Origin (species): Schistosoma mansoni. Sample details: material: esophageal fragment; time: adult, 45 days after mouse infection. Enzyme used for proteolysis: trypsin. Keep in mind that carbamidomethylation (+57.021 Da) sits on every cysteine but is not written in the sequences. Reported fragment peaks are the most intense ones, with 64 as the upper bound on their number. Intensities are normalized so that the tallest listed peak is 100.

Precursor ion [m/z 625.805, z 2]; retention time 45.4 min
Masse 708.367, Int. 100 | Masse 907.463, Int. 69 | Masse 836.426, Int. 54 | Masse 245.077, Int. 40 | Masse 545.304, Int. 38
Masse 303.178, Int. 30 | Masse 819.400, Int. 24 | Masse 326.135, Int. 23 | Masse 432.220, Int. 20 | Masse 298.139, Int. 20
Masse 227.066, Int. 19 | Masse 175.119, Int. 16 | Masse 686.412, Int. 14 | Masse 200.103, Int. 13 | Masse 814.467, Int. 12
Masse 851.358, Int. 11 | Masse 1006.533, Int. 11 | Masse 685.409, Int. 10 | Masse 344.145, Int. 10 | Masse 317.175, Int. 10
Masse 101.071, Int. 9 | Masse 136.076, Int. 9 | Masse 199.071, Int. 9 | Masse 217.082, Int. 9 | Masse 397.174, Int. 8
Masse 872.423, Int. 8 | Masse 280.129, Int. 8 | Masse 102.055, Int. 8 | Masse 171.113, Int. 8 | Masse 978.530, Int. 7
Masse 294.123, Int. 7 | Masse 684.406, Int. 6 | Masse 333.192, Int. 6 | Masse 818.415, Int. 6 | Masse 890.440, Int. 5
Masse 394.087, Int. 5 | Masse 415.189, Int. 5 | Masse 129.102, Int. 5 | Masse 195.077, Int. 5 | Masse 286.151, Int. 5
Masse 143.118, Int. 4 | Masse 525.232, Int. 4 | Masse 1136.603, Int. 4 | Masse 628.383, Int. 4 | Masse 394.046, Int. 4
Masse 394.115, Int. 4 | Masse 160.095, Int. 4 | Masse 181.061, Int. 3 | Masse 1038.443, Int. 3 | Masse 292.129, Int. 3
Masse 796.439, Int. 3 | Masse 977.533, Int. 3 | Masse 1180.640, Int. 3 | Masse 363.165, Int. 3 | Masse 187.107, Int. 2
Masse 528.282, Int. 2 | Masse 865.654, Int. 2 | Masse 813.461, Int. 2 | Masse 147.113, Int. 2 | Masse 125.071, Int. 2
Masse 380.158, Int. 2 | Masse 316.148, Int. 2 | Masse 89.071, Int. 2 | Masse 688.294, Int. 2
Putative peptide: EDVAQYIEQR (99%)
Modifications: none
Chemical formula: C53H83N15O20
Cleavages seen: 8 of 9
Neutral mass: 1249.595 Da
Stretches of unproven order: E1-D2
Assignments: immonium Q 101.071; a1 102.055; immonium Y 136.076; int(VA-CO) 143.118; int(VA) 171.113; y1 175.119; int(AQ) 200.103; a2 217.082; b2-H2O 227.066; b2 245.077; y2-NH3 286.151; int(QY) 292.129; y2 303.178; a3 316.148; b3-H2O 326.135; b3 344.145; int(AQY) 363.165; b4-H2O 397.174; y3 432.220; b5-H2O 525.232; y4-NH3 528.282; y4 545.304; b6-H2O 688.294; y5 708.367; y6-H2O 818.415; y6 836.426; y7-NH3 890.440; y7 907.463; y8 1006.533